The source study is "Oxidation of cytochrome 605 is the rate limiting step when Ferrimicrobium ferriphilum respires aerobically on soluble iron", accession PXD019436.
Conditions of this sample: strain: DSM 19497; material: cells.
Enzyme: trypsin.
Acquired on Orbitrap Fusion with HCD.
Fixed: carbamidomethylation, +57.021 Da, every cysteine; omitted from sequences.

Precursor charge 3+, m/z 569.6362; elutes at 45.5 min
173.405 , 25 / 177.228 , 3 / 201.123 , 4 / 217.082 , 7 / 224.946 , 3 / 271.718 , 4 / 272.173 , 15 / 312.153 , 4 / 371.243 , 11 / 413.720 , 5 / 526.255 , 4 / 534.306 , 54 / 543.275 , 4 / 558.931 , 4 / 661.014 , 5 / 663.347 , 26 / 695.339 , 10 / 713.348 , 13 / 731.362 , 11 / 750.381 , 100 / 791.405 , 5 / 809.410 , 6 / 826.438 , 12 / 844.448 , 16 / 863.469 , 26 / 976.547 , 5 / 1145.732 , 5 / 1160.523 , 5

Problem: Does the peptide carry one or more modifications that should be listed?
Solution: No modifications to list.

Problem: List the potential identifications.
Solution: LSENVSTLLSEYVPR (confident, 99%)

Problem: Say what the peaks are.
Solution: 750.381 = y6; 534.306 = y4; 663.347 = y5; 863.469 = y7; 844.448 = b8; 272.173 = y2; 713.348 = b7-H2O; 826.438 = b8-H2O; 371.243 = y3; 731.362 = b7; 217.082 = int SE; 976.547 = y8; 201.123 = b2; 312.153 = b3-H2O; 543.275 = b5; 526.255 = b5-NH3

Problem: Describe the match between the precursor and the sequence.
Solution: Theoretical m/z 569.6368; mass error -1.1 ppm.

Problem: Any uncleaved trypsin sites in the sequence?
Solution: No, none.

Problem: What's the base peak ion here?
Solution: Ion: y6. m/z: 750.381. Corresponds to the last 6 residues (SEYVPR), charge 1+.

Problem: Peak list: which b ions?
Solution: b2, b5, b7 and b8.